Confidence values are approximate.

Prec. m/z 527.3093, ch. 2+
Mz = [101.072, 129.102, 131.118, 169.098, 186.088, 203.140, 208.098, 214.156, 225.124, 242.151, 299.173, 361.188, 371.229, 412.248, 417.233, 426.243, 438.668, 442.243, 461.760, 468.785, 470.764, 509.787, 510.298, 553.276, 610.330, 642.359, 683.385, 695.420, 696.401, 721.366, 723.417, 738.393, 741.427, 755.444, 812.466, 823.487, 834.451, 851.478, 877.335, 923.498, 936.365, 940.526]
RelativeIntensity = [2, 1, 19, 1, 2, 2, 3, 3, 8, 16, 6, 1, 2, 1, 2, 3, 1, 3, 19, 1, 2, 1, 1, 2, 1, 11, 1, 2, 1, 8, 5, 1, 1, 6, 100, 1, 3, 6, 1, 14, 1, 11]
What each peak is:
mz,ion
203.140,y2
371.229,y4
642.359,y6
755.444,y7
812.466,y8
940.526,y9
470.764,y9++
242.151,b2
299.173,b3
683.385,b6
851.478,b8
426.243,b8++
923.498,y9-NH3
461.760,y9-H2O++
225.124,b2-NH3
834.451,b8-NH3
417.233,b8-H2O++
214.156,a2
823.487,a8
169.098,internal-PA
186.088,internal-QG
442.243,internal-GIDR
101.072,Q immonium
First choice: IQGIDRPAIA
Assignment confidence: 0.99
PTMs: none | Chemical formula: C46H80N14O14 | Precursor mass error: +5.9 ppm | Matched intensity: 80% | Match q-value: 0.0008 | Protein match: Phosphate acyltransferase (plsX, A0A1M6ELE4) | Location: 115-124 | Order not shown by the fragments: D5-R6, P7-A8, I9-A10

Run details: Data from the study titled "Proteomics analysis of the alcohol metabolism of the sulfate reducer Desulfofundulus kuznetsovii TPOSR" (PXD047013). Sampled organism(s): Desulfofundulus sp. TPOSR. Experimental condition: strain: TPOSR (DSM 110707); genome: GCF_011393055.1; material: cells; treatment: lactate (20 mM) as electron donor; time: mid-exponential phase. Enzyme used for proteolysis: trypsin. Run on Orbitrap Exploris 480, fragmented with HCD.